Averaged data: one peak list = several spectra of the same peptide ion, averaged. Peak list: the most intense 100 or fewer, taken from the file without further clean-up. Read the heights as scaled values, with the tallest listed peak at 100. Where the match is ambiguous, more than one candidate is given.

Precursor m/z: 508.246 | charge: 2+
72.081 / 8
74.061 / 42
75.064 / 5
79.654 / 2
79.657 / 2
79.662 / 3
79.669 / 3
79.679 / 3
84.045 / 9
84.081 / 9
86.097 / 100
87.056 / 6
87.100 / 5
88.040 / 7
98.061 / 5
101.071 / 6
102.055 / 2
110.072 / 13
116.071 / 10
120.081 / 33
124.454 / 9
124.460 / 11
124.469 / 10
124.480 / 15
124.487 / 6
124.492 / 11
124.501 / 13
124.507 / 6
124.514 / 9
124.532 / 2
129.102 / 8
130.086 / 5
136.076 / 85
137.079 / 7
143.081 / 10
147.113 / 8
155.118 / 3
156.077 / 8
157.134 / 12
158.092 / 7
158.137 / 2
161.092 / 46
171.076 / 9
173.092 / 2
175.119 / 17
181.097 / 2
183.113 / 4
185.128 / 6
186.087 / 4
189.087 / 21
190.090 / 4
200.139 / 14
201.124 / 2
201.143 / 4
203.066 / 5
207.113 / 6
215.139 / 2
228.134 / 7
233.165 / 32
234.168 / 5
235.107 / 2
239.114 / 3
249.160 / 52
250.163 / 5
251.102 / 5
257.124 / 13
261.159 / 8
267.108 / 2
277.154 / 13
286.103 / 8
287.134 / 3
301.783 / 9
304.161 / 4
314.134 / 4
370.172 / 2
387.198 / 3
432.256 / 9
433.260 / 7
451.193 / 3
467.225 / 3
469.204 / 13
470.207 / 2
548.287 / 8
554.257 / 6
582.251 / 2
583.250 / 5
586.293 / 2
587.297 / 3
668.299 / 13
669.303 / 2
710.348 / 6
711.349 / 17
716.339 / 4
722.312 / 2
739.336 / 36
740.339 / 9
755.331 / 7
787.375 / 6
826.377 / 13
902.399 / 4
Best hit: LYANSYER (0.99)
Mods: none | Chemical formula: C45H66N12O15 | Share of listed intensity explained: 38% | Protein match: Catabolite repressor/activator (cra, P0ACP1) | Protein positions: 215-222 | Protein's organism: Escherichia coli | Order taken from the database: none
Ion assignments:
mz,ion
86.097,immonium L/I
136.076,immonium Y
249.160,a(2)
739.336,y(6)
175.119,y(1)
668.299,y(5)
277.154,b(2)
84.045,immonium E-H2O
740.339,y(6)+i
137.079,immonium Y+i
158.092,y(1)-NH3
87.056,immonium N
554.257,y(4)
250.163,a(2)+i
87.100,immonium L/I+i
304.161,y(2)
902.399,y(7)
467.225,y(3)
287.134,y(2)-NH3
669.303,y(5)+i
370.172,y(6)^2
722.312,y(6)-NH3
102.055,immonium E

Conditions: This one is from Escherichia coli. Fragmentation: HCD.